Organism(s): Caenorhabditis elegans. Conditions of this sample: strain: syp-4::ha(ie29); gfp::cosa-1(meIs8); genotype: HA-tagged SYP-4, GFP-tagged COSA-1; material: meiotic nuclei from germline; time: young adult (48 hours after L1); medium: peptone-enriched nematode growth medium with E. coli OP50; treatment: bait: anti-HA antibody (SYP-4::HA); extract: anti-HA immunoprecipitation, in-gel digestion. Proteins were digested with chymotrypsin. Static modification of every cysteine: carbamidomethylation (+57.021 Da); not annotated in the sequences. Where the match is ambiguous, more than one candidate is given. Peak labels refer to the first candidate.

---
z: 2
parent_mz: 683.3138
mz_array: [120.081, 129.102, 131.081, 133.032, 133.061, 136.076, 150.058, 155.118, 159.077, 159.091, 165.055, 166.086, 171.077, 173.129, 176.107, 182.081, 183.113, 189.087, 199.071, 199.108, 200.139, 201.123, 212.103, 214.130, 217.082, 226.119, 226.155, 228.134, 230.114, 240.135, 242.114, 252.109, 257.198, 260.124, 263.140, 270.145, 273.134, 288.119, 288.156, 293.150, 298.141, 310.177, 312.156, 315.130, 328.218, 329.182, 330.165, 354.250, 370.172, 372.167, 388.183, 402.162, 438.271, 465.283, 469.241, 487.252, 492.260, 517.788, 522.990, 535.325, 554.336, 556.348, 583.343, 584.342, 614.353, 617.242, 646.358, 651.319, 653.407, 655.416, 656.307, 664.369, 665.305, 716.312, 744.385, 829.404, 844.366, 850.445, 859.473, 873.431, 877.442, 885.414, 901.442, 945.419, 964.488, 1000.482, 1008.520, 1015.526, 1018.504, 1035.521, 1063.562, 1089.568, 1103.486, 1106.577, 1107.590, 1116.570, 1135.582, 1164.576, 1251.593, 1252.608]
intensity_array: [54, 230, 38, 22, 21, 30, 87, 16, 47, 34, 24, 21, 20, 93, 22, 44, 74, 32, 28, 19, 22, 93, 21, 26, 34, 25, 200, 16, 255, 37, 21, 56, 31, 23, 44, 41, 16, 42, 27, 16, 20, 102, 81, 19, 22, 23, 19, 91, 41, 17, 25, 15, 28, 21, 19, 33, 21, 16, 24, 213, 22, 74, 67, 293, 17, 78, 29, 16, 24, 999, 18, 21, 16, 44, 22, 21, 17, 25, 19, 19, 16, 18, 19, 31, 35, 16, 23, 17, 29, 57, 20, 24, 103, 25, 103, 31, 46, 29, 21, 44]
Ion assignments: 150.058 is y1 +M, 263.140 is y2 +L, 159.077 is b2 +SA, 260.124 is b3 +T, 388.183 is b4 +Q, 487.252 is b5 +V, 744.385 is b7 +KE, 873.431 is b8 +E, 1103.486 is b10 +DD, 242.114 is b3-H2O, 370.172 is b4-H2O, 469.241 is b5-H2O, 131.081 is a2
Ranking:
- SATQVKEEDDLM | high
Modified residues: none; Calculated monoisotopic mass: 1364.6130 Da; Precursor mass error: +0.1 ppm; Bonds covered: 8 of 11; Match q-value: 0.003; Precursor neutral mass: 1364.613 Da; Termini: one end was not made by the enzyme